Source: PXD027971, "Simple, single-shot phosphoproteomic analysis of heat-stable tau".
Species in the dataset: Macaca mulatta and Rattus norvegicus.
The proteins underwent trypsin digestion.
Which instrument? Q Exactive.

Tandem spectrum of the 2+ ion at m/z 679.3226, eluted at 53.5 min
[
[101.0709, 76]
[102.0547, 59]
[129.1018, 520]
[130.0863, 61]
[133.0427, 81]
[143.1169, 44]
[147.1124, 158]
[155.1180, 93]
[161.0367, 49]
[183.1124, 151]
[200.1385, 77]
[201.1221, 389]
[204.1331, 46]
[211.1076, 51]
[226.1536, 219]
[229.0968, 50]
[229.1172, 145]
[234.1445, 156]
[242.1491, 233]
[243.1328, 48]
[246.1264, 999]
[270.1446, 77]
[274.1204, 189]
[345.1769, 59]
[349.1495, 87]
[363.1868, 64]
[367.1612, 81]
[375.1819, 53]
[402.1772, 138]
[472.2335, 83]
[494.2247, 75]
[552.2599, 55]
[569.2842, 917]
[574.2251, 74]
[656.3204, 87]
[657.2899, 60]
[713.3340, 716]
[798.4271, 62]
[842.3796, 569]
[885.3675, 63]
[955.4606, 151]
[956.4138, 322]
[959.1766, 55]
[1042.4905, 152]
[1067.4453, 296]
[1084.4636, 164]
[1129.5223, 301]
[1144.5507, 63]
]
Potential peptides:
  EVSSLEGSPPPCR: 99%
PTMs: none; Calculated mass: 1356.6344 Da; Backbone bonds with an ion: 9 of 12; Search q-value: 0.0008; Precursor neutral mass: 1356.631 Da; Residues the ladder does not order: E1-V2, P11-R13
Labelled peaks: a1 102.0547; a2 201.1221; b2-H2O 211.1076; b2 229.1172; internal LE 243.1328; y3 375.1819; y4 472.2335; y5-NH3 552.2599; y5 569.2842; y6 656.3204; y7 713.3340; y8 842.3796; y9 955.4606; y10 1042.4905; y11 1129.5223